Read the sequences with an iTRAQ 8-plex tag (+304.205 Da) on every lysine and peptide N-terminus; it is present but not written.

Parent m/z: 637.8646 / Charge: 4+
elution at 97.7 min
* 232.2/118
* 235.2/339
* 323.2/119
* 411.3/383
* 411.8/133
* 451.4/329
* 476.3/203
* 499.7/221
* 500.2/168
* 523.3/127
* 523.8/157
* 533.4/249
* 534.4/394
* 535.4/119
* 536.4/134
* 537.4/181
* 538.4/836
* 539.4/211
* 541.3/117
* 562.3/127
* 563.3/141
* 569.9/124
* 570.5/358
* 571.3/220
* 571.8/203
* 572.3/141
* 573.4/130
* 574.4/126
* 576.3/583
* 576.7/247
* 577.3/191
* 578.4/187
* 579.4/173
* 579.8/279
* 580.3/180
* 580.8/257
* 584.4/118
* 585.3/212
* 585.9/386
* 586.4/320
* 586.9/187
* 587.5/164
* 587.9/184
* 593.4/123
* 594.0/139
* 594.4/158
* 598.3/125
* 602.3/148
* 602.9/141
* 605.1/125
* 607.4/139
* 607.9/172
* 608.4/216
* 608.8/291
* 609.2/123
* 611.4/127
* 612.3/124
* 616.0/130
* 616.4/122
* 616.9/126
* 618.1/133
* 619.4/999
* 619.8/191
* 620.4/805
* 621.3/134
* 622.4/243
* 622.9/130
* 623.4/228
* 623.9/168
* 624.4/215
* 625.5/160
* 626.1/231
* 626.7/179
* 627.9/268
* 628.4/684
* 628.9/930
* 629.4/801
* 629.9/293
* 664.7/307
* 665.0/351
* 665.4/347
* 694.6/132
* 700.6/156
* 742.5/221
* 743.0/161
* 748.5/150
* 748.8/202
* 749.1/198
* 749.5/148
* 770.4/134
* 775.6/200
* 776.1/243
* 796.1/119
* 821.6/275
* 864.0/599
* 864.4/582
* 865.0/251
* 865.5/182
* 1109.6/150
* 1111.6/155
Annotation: 411.3 (y5^2+), 451.4 (y1), 533.4 (b7^2+ or y9^3+), 538.4 (y2), 539.4 (y2 13C), 607.4 (b3-17), 742.5 (y8^2+), 821.6 (y5), 864.4 (b10^2+)
First choice: N[Deamidated]GFIQSLKDDPSVSK
Assignment confidence: 0.55
Alternative assignments: NGFIQSLKDDPSVSK picked at isotope +1, probability 0.30; NGFIQ[Deamidated]SLKDDPSVSK, probability 0.10

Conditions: The sample was obtained from Mus musculus. The sample: strain: Ht22; material: cells; extract: PI3K p85 immunoprecipitate; mixed channels: astrocyte conditioned media x3, cell-free media x3, blocking-peptide negative control. Enzymatic digestion was performed using trypsin. Fragmentation: CID; instrument: Orbitrap Fusion. Fragment m/z values are accurate only to about 0.5.